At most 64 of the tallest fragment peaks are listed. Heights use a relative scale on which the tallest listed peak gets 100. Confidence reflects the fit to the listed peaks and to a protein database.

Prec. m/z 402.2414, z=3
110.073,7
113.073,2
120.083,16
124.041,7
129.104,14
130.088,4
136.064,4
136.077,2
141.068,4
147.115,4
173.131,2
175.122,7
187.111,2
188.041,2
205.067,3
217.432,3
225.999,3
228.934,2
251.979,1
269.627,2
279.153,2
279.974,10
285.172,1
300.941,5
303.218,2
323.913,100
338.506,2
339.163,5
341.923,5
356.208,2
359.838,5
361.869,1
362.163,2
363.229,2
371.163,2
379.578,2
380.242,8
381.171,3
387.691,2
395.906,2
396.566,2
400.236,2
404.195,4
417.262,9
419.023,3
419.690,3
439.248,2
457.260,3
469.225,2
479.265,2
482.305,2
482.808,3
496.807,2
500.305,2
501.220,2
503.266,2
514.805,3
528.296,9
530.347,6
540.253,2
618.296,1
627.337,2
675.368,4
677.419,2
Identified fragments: 120.083 -> imm F; 175.122 -> y1; 285.172 -> b2; 303.218 -> y2; 356.208 -> b3; 396.566 -> prec-NH3+++; 400.236 -> y3-NH3; 417.262 -> y3; 439.248 -> b4-H2O; 457.260 -> b4; 500.305 -> a5; 528.296 -> b5; 530.347 -> y4; 675.368 -> b6; 677.419 -> y5
Best match: RQATAFINKR, 99%
Mods: none
Error: +15.5 ppm
Share of listed intensity explained: 21%
Backbone bonds with an ion: 8 of 9
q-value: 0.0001
From protein: histidine kinase (BTBSAS_10289, A0A1D2KC60)
Location: 203-212
Taxon: Brochothrix thermosphacta

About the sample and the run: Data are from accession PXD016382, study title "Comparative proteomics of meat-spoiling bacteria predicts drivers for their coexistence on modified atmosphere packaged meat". Sample details: material: bacterial cells; medium: meat simulation medium; time: exponential growth phase. The protease here was trypsin. These are HCD spectra acquired on Q Exactive HF-X.